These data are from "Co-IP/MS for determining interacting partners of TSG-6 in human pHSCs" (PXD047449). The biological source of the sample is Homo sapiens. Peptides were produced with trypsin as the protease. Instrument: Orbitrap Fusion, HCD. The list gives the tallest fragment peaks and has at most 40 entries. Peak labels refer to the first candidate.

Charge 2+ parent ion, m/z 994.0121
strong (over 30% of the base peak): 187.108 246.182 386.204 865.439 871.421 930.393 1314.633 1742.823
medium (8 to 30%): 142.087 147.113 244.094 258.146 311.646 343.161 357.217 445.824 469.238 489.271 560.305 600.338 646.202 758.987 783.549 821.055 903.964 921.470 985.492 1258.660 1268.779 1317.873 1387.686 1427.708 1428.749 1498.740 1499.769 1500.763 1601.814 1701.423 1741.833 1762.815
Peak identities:
* 147.113 = y_1
* 244.094 = internal EN
* 246.182 = y_2
* 258.146 = b_2
* 343.161 = internal NEV
* 357.217 = y_3-H2O
* 386.204 = b_3
* 469.238 = b_4-H2O
* 489.271 = y_4
* 560.305 = y_5
* 600.338 = b_5
* 865.439 = y_15++
* 871.421 = b_15++
* 985.492 = precursor-NH3++
* 1314.633 = b_11
* 1387.686 = y_12
* 1427.708 = b_12
* 1498.740 = b_13
* 1500.763 = y_13
* 1601.814 = y_14
* 1741.833 = b_15
* 1742.823 = b_15 isotope
Leading candidate: AK[+58.0055]QTLENERGELANEVK, 70%
Measured neutral mass: 1986.010 Da